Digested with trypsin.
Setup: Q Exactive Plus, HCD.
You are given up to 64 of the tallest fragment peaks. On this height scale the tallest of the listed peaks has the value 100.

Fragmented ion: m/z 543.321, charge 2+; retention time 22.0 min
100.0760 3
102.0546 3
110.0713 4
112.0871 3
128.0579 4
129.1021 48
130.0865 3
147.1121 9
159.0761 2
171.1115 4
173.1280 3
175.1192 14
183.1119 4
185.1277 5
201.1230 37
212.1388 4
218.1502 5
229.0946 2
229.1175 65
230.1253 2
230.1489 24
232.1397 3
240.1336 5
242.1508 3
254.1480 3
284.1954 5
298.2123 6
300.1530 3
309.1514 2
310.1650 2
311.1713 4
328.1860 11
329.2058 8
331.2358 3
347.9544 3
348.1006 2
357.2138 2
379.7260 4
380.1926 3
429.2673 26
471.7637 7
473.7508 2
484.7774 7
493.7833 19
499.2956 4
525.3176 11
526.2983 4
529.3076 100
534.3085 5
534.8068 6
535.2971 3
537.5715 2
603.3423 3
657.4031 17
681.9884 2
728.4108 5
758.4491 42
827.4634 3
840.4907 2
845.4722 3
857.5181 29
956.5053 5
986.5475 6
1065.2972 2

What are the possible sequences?
1. VEVTKPVASR [99%]

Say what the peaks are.
y1 = 175.1192 | y5 = 529.3076 | y6 = 657.4031 | y6 2+ = 329.2058 | y7 = 758.4491 | y7 2+ = 379.7260 | y8 = 857.5181 | y8 2+ = 429.2673 | y9 2+ = 493.7833 | b2 = 229.1175 | b3 = 328.1860 | y8-NH3 = 840.4907 | y9-H2O 2+ = 484.7774 | a2 = 201.1230 | p-H2O 2+ = 534.3085 | p-NH3 2+ = 534.8068 | internal AS = 159.0761 | internal VA = 171.1115 | internal TK-H2O = 212.1388 | internal TK = 230.1489 | immonium E = 102.0546 | immonium R-NH3 = 112.0871

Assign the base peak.
The peak at m/z 529.3076 is y5: the last 5 residues (PVASR), charge 1+.

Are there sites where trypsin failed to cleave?
Zero missed sites.